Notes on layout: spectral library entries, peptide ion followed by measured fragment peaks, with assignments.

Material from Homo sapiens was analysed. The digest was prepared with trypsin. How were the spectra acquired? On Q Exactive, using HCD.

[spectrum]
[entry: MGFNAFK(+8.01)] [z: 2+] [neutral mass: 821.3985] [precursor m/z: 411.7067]
mz[104.053]=100 imm M
mz[108.786]=3
mz[110.072]=17
mz[111.487]=4
mz[112.508]=3
mz[120.081]=67 imm F
mz[126.056]=3
mz[129.102]=12
mz[130.065]=5
mz[130.086]=20
mz[133.860]=3
mz[136.076]=6
mz[137.104]=14
mz[137.117]=25 y(1)-H2O
mz[141.102]=4
mz[143.118]=9
mz[147.113]=25
mz[155.128]=19 y(1)
mz[156.849]=3
mz[157.133]=6
mz[158.093]=5
mz[161.074]=10 a(2)
mz[169.015]=3
mz[169.134]=20
mz[171.113]=4
mz[173.129]=7
mz[175.119]=5
mz[177.102]=5
mz[181.140]=6
mz[185.130]=5
mz[185.165]=12
mz[186.087]=4
mz[187.144]=4
mz[189.070]=8 b(2)
mz[197.128]=4
mz[201.124]=4
mz[205.098]=7
mz[206.999]=3
mz[219.151]=4
mz[233.132]=30
mz[247.145]=6
mz[256.169]=3
mz[261.126]=5
mz[262.119]=9
mz[271.146]=7
mz[284.322]=4
mz[285.200]=3
mz[299.140]=5
mz[302.195]=28 y(2)
mz[304.165]=7
mz[316.203]=3
mz[317.218]=19
mz[319.140]=22 int. GFN
mz[327.077]=5
mz[333.156]=9 int. FNA
mz[343.715]=6
mz[344.195]=5
mz[362.183]=6
mz[369.124]=7
mz[373.233]=12 y(3)
mz[380.241]=45
mz[387.705]=6
mz[389.254]=7
mz[390.179]=20 int. GFNA
mz[395.713]=3
mz[403.730]=6
mz[408.196]=5
mz[416.286]=15
mz[426.273]=3
mz[427.237]=7
mz[473.223]=3
mz[487.275]=15 y(4)
mz[492.226]=7
mz[500.289]=8
mz[526.805]=3
mz[530.345]=5
mz[537.321]=4
mz[563.358]=27
mz[613.367]=5
mz[634.344]=9 y(5)
mz[638.378]=7
mz[656.318]=4
mz[663.353]=4
mz[676.431]=5
mz[679.255]=4
mz[686.422]=31
mz[691.366]=69 y(6)
Probability: 0.99

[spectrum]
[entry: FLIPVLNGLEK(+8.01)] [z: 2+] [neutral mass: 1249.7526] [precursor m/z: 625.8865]
mz[101.072]=3
mz[102.056]=5 imm E
mz[104.054]=2
mz[110.072]=6
mz[120.081]=54 imm F
mz[127.087]=3
mz[129.103]=3
mz[131.410]=2
mz[136.076]=8
mz[137.104]=4
mz[137.116]=5 y(1)-H2O
mz[141.103]=2
mz[143.118]=4
mz[147.112]=4
mz[155.081]=5
mz[155.127]=6 y(1)
mz[165.680]=2
mz[167.020]=4
mz[169.134]=16 int. PV-CO
mz[173.092]=2
mz[173.129]=4
mz[183.150]=3 int. IP-CO
mz[185.164]=3
mz[197.129]=15 int. PV
mz[199.181]=3
mz[201.123]=2
mz[211.144]=3 int. IP
mz[211.527]=2
mz[217.099]=3
mz[228.135]=3 int. LN
mz[233.142]=4
mz[233.165]=88 a(2)
mz[235.107]=3
mz[240.096]=3
mz[242.150]=2
mz[243.134]=3 int. LE
mz[244.164]=2
mz[261.132]=5
mz[261.160]=100 b(2)
mz[263.103]=6
mz[266.159]=2 y(2)-H2O
mz[283.546]=2
mz[285.157]=3 int. LNG
mz[294.155]=2
mz[310.212]=8 int. IPV
mz[329.222]=2
mz[357.250]=5
mz[369.141]=4
mz[439.266]=36 y(8)(2+)
mz[454.274]=7 y(4)
mz[464.250]=3
mz[481.278]=4 int. PVLNG
mz[495.808]=3 y(9)(2+)
mz[568.319]=12 y(5)
mz[588.289]=3
mz[594.361]=5 int. PVLNGL
mz[640.411]=5
mz[681.403]=22 y(6)
mz[682.396]=4
mz[723.399]=7
mz[753.499]=3
mz[780.480]=10
mz[781.473]=4
mz[841.488]=4
mz[843.487]=3
mz[859.509]=3 y(8)-H2O
mz[860.494]=5 y(8)-NH3
mz[877.525]=96 y(8)
mz[975.539]=3
mz[990.593]=8
Probability: 0.99